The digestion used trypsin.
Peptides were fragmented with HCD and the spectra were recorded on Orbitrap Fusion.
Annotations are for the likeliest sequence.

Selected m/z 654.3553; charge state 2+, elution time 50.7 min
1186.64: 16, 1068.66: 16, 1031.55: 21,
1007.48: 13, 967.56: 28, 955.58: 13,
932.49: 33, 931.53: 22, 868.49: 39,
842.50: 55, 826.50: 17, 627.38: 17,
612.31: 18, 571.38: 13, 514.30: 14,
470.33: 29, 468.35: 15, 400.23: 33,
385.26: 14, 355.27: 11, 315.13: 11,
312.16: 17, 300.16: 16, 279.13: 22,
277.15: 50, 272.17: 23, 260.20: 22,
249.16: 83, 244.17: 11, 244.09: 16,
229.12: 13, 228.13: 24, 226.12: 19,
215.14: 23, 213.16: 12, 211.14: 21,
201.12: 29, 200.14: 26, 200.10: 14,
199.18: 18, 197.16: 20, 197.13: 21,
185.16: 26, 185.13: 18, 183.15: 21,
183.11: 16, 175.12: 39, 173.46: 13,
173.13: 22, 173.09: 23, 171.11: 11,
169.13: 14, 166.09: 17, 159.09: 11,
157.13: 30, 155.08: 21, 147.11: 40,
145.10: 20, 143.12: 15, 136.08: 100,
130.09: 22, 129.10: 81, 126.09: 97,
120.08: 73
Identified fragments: 175.12 y1 | 272.17 y2 | 385.26 y3 | 514.30 y4 | 627.38 y5 | 932.49 y8 | 1031.55 y9 | 277.15 b2 | 868.49 y8-CH4SO | 967.56 y9-CH4SO | 249.16 a2 | 136.08 imm. Y
Proposed peptide: YLVGTM(ox)IELPR (confidence 50%); alternatively YLVGTM(ox)IEIPR (confidence 50%)
Observed mass: 1306.696 Da